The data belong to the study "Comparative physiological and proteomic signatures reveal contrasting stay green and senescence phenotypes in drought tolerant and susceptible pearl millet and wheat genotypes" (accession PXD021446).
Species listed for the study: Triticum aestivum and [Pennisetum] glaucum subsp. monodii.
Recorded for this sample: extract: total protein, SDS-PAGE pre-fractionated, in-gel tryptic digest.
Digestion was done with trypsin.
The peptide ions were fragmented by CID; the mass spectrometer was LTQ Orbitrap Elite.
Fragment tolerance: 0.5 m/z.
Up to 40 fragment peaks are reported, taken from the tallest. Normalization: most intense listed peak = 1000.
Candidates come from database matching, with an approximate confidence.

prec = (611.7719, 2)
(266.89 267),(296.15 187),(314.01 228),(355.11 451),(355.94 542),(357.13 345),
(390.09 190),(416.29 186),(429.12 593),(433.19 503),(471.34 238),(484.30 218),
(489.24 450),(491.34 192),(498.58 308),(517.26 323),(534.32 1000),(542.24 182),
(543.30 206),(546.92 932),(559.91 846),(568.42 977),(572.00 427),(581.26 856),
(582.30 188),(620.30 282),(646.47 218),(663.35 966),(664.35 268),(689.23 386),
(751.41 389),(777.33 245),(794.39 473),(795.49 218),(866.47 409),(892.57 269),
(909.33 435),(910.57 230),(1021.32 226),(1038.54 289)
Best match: SPEDMETSK[Carbamyl]R
Confidence: 0.90
Chemical formula: C47H79N15O21S; Calculated monoisotopic mass: 1221.5296 Da; Precursor error: -0.3 ppm; Explained intensity: 46%; Bond coverage: 7 of 9; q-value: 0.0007; Precursor neutral mass: 1221.529 Da; Residues the ladder does not order: S8-R10
Fragment ions: b3-H2O+ = 296.15, b3+ = 314.01, y3-NH3+ = 416.29, b4+ = 429.12, y3+ = 433.19, y4+ = 534.32, b5-H2O+ = 542.24, y9++ = 568.42, y5+ = 663.35, y5+ iso1 = 664.35, b6+ = 689.23, y6-NH3+ = 777.33, y6+ = 794.39, y6+ iso1 = 795.49, y7+ = 909.33, y8-NH3+ = 1021.32, y8+ = 1038.54